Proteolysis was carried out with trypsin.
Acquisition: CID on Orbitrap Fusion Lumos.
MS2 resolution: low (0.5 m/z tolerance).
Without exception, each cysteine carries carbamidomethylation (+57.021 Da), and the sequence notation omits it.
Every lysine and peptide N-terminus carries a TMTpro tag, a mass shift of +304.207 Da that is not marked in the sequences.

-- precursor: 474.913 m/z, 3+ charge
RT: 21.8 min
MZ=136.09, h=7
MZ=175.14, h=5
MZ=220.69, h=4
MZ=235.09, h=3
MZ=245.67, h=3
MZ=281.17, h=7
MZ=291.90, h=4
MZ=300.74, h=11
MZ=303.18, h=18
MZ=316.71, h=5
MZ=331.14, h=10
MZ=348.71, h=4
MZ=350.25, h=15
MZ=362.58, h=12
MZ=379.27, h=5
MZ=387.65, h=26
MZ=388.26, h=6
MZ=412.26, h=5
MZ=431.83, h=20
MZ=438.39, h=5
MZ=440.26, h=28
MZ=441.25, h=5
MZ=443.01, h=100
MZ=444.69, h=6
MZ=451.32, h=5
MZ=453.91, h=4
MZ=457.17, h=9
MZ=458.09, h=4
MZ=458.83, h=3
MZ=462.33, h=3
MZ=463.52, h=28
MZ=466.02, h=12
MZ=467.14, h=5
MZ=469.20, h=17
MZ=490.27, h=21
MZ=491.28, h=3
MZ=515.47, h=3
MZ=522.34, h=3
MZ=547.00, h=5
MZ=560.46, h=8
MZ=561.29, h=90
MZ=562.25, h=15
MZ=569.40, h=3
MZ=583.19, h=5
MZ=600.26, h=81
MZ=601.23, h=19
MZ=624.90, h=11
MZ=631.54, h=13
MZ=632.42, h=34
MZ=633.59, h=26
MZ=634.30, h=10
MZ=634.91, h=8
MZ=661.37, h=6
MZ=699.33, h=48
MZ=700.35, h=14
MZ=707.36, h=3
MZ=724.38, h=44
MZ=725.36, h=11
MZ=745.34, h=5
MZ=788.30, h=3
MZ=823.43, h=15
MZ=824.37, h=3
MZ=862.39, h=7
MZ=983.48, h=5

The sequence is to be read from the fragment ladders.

Precursor m/z = 474.913, charge = 3+, neutral mass = 1421.717 Da.

y ladder from the C-terminus, baseline water + proton = 19.018:
y1 175.14: +156.12 = R
y2 303.18: +128.04 = Q
y3 440.26: +137.08 = H
y4 600.26: +160.00 = C(+57.02)
y5 699.33: +99.07 = V
y6 862.39: +163.06 = Y
End of the y ladder to MH+: 560.33 = a mass that would fit Q + Q, after taking off the terminal +304.21

b series, reading in from the N-terminus, initial value a proton (1.007):
b2 490.27: +489.26 = possibly A + N, or G + Q, after taking off the terminal +304.21 (order not shown)
b3 561.29: +71.02 = A
b4 724.38: +163.09 = Y
b5 823.43: +99.05 = V
b6 983.48: +160.05 = C(+57.02)
Last b ion to MH+ minus water: 421.23 = a gap that this step does not resolve

That gives <gap 489.26>AYVCHQR; these steps do not settle the rest.

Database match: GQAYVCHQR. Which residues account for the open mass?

- [TMTpro]-GQ: calculated 489.287, observed 489.26
Peptide mass: 1421.716 Da (calculated).

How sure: 99%
Marked peaks:
imm Y 136.09
y1 175.14
y3++ 220.69
y4++ 300.74
y2 303.18
y5++ 350.25
b4++ 362.58
b5++ 412.26
y6++ 431.83
y3 440.26
y3 iso1 441.25
a2 462.33
parent-H2O+++ 469.20
b2 490.27
b2 iso1 491.28
b3 561.29
b3 iso1 562.25
y4-NH3 583.19
y4 600.26
y4 iso1 601.23
b8++ 624.90
y5 699.33
y5 iso1 700.35
b4-NH3 707.36
b4 724.38
b4 iso1 725.36
b5 823.43
b5 iso1 824.37
y6 862.39
b6 983.48